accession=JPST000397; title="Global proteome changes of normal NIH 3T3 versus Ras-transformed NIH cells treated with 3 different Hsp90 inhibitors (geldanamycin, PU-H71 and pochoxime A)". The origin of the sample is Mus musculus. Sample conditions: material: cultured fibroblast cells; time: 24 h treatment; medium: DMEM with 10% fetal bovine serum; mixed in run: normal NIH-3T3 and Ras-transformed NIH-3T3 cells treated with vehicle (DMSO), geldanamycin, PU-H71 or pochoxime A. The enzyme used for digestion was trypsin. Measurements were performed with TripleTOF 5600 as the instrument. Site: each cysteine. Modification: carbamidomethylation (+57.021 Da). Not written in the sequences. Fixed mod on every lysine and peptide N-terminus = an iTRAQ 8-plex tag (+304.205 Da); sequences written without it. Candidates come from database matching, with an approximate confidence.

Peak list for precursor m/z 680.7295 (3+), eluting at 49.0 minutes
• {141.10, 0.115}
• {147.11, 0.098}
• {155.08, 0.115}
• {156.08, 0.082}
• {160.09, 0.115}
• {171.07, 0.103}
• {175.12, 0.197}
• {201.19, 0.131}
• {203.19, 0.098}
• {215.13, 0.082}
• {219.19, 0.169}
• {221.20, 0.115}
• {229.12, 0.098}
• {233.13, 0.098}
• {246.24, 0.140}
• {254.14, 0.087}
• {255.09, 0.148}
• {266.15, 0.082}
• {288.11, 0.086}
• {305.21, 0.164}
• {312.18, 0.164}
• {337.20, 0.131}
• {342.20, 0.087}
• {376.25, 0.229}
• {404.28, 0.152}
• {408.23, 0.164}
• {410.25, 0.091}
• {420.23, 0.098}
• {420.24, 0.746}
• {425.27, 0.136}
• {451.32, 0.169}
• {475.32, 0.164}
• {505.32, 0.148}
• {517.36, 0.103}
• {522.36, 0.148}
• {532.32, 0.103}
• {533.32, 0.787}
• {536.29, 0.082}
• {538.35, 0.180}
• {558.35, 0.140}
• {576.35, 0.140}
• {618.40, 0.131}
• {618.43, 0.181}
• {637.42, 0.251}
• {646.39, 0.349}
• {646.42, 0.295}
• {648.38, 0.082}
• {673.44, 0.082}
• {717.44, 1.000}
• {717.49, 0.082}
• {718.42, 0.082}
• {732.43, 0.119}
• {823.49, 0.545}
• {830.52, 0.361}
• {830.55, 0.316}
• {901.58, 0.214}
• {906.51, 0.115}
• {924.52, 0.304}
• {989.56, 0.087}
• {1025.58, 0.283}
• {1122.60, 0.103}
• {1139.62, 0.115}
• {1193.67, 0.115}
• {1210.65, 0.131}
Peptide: DLIALANTTGEVLLHR
Match probability: 99%
Competing matches: n/a
Chemical formula: C83[13C]7H154N25[15N]O27; Theoretical neutral mass: 2039.1682 Da; Precursor mass error: -0.7 ppm; Source protein: Anaphase-promoting complex subunit 4 (Anapc4, Q91W96); Neutral mass: 2039.167 Da; Order not fixed by the main ion series: G10-E11
Identified fragments:
• {141.10, 0.115} unknown
• {147.11, 0.098} unknown
• {155.08, 0.115} unknown
• {156.08, 0.082} unknown
• {160.09, 0.115} unknown
• {171.07, 0.103} unknown
• {175.12, 0.197} y1
• {201.19, 0.131} unknown
• {203.19, 0.098} unknown
• {215.13, 0.082} unknown
• {219.19, 0.169} unknown
• {221.20, 0.115} unknown
• {229.12, 0.098} int. EV
• {233.13, 0.098} unknown
• {246.24, 0.140} unknown
• {254.14, 0.087} unknown
• {255.09, 0.148} unknown
• {266.15, 0.082} unknown
• {288.11, 0.086} unknown
• {305.21, 0.164} cleaved tag
• {312.18, 0.164} y2
• {337.20, 0.131} unknown
• {342.20, 0.087} unknown
• {376.25, 0.229} unknown
• {404.28, 0.152} unknown
• {408.23, 0.164} unknown
• {410.25, 0.091} unknown
• {420.23, 0.098} unknown
• {420.24, 0.746} b1
• {425.27, 0.136} y3
• {451.32, 0.169} unknown
• {475.32, 0.164} unknown
• {505.32, 0.148} a2
• {517.36, 0.103} unknown
• {522.36, 0.148} unknown
• {532.32, 0.103} unknown
• {533.32, 0.787} b2
• {536.29, 0.082} unknown
• {538.35, 0.180} y4
• {558.35, 0.140} unknown
• {576.35, 0.140} unknown
• {618.40, 0.131} unknown
• {618.43, 0.181} unknown
• {637.42, 0.251} y5
• {646.39, 0.349} unknown
• {646.42, 0.295} b3
• {648.38, 0.082} unknown
• {673.44, 0.082} unknown
• {717.44, 1.000} b4
• {717.49, 0.082} unknown
• {718.42, 0.082} unknown
• {732.43, 0.119} unknown
• {823.49, 0.545} y7
• {830.52, 0.361} b5
• {830.55, 0.316} unknown
• {901.58, 0.214} b6
• {906.51, 0.115} y8-H2O
• {924.52, 0.304} y8
• {989.56, 0.087} unknown
• {1025.58, 0.283} y9
• {1122.60, 0.103} y10-NH3
• {1139.62, 0.115} y10
• {1193.67, 0.115} unknown
• {1210.65, 0.131} y11